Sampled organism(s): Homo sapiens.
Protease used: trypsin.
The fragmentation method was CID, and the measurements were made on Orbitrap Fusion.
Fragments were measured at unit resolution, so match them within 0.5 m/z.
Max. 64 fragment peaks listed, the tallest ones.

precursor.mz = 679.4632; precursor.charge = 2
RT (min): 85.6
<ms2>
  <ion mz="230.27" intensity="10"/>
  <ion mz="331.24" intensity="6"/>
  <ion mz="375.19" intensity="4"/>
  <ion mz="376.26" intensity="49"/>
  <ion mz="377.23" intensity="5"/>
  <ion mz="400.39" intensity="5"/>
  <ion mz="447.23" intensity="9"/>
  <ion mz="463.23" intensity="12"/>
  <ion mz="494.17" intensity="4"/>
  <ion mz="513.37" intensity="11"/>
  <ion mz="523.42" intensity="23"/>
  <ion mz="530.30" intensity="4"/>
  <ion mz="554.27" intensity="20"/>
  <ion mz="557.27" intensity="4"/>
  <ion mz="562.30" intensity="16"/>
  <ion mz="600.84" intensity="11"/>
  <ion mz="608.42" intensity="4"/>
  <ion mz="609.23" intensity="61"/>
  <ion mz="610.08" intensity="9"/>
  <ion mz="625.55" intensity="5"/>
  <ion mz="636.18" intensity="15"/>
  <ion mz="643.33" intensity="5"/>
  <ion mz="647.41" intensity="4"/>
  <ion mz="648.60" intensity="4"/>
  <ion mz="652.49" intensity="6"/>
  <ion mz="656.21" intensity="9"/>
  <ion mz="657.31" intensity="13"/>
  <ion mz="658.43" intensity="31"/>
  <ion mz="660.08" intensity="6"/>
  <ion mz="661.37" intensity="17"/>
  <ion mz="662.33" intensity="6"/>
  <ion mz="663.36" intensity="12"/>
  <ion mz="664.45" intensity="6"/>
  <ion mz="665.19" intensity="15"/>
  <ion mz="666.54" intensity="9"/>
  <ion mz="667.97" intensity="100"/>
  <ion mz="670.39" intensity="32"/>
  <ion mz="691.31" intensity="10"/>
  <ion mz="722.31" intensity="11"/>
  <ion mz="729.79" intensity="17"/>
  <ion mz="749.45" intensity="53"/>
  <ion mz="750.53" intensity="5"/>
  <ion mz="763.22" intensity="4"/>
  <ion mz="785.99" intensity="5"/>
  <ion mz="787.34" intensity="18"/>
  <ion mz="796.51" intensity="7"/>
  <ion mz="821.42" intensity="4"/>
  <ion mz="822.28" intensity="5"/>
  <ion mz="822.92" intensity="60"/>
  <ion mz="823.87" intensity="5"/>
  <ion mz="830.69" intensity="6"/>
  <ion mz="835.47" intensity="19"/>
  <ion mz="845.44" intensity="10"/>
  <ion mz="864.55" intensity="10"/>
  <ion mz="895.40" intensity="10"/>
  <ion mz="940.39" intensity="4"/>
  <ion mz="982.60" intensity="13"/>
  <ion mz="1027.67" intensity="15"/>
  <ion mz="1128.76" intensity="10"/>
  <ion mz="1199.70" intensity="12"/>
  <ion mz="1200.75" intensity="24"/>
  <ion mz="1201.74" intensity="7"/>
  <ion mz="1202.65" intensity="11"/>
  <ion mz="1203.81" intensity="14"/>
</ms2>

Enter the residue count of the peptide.
Residue count: 8.

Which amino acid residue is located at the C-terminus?
K = lysine.

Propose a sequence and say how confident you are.
[TMT6plex]-GLIK[Acetyl]LVSK[TMT6plex]
Confidence in the match: near certain, 98%

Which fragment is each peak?
376.26: y1
377.23: y1 isotope
400.39: b2
463.23: y2
513.37: b3
562.30: y3
657.31: y4-18
658.43: y4-17
666.54: b4-17
670.39: precursor-18^2+
796.51: b5
845.44: y5
895.40: b6
982.60: b7

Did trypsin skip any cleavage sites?
Missed sites: 0.

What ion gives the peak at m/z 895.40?
The ion b6 accounts for m/z 895.40: the first 6 residues (GLIKLV), charge 1+.

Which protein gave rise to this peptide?
Small ribosomal subunit protein eS25 (RPS25, P62851), residues 95 to 102.